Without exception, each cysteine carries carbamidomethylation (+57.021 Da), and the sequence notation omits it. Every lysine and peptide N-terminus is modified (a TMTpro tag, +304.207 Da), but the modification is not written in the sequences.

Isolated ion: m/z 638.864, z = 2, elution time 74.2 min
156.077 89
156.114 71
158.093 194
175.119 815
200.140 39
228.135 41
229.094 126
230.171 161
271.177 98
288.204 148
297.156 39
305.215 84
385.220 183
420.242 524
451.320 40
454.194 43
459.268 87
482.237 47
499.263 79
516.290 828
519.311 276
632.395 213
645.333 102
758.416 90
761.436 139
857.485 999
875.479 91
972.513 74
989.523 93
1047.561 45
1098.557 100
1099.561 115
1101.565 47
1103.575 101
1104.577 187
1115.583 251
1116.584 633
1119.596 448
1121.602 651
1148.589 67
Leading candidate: DVLEGGNLR
Est. probability: 99%
Theoretical neutral mass: 1275.7108 Da; Share of listed intensity explained: 62%; Bonds covered: 8 of 8; Protein's organism: Rattus norvegicus; Measured neutral mass: 1275.713 Da
Fragment matches: y1-NH3 (158.093) | y1 (175.119) | int. NL-CO (200.140) | int. NL (228.135) | int. GGN (229.094) | y2-NH3 (271.177) | y2 (288.204) | whole tag (305.215) | y3-NH3 (385.220) | b1 (420.242) | y4 (459.268) | y5-NH3 (499.263) | y5 (516.290) | b2 (519.311) | b3 (632.395) | y6 (645.333) | y7 (758.416) | b4 (761.436) | y8 (857.485) | b6 (875.479) | b7 (989.523)

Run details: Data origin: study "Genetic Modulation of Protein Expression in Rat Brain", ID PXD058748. The sample under study is from Rattus norvegicus. Recorded for this sample: material: whole brain. The digest was prepared with trypsin. Fragmentation: HCD; instrument: Orbitrap Fusion.